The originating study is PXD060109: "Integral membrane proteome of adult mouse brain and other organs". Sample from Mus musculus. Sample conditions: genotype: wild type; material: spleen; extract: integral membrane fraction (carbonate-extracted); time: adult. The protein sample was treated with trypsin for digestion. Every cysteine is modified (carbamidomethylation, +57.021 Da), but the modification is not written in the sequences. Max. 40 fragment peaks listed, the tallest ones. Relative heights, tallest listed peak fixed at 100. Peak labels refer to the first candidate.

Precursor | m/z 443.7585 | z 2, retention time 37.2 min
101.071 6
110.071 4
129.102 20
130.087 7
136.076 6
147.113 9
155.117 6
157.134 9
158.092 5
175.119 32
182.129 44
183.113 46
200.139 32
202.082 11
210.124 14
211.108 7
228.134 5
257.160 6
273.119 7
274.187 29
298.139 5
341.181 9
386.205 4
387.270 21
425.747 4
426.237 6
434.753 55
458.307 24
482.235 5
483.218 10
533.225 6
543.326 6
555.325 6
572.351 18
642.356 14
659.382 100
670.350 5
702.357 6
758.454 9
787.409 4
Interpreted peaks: y(1) (175.119) | y(2) (274.187) | y(3) (387.270) | y(4) (458.307) | y(5) (572.351) | y(6) (659.382) | y(7) (758.454) | b(2) (228.134) | y(1)-NH3 (158.092) | y(2)-NH3 (257.160) | y(5)-NH3 (555.325) | y(6)-NH3 (642.356) | b(2)-H2O (210.124) | b(2)-NH3 (211.108) | b(3)-NH3 (298.139) | b(5)-H2O (482.235) | b(5)-NH3 (483.218) | a(1) (101.071) | a(2) (200.139) | parent-H2O 2+ (434.753) | int SN (202.082) | int SNA (273.119) | int SNAI (386.205)
Peptide call: QVSNAIVR, 99%
Precursor error: -0.9 ppm; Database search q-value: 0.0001; Protein match: Myeloperoxidase (Mpo, P11247); Protein's organism: Mus musculus; Measured neutral mass: 885.502 Da; Order not fixed by the main ion series: none